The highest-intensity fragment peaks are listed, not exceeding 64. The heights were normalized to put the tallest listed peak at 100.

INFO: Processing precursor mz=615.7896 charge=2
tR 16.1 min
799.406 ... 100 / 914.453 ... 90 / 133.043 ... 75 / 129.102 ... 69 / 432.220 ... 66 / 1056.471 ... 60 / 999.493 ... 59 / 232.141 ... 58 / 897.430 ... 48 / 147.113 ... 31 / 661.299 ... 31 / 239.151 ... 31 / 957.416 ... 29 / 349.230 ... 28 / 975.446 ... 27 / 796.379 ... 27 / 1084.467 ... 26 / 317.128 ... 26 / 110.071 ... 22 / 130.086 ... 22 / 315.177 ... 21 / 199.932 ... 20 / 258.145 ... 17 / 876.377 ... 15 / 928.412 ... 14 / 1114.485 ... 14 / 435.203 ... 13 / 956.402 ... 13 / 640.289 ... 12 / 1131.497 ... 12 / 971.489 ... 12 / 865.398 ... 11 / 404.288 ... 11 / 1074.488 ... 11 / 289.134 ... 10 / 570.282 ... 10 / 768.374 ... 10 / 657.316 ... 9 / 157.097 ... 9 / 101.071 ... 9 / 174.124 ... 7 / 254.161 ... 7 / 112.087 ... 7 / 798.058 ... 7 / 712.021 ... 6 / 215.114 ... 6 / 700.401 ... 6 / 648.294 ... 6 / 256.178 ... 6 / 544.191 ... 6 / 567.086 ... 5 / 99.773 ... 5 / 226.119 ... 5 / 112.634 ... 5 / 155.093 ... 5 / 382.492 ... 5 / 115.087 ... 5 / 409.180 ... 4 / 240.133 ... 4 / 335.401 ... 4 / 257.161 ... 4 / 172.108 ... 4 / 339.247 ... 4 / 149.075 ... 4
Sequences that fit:
1) VGC(cam)PRPEC(cam)QK (confidence 99%)
Mods: carbamidomethylation on C3 and carbamidomethylation on C8; Molecular formula: C49H83N17O16S2; Theoretical neutral mass: 1229.5645 Da; Matched intensity: 51%; Measured neutral mass: 1229.565 Da
Assignments:
101.071	imm. Q
112.087	imm. R-NH3
129.102	a2
130.086	y1-NH3
133.043	imm. C(cam)
147.113	y1
157.097	b2
254.161	int(PR)
257.161	y2-H2O
258.145	y2-NH3
289.134	a3
317.128	b3
435.203	y3
570.282	b5
640.289	int(PRPEC(cam))
661.299	y5
796.379	b7
897.430	y7-NH3
914.453	y7
928.412	a8
956.402	b8
1056.471	y8-H2O
1074.488	y8
1084.467	b9
1114.485	y9-NH3
1131.497	y9

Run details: Species: Schistosoma mansoni. Experimental condition: material: esophageal fragment; time: adult, 45 days after mouse infection. Cleavage enzyme: trypsin.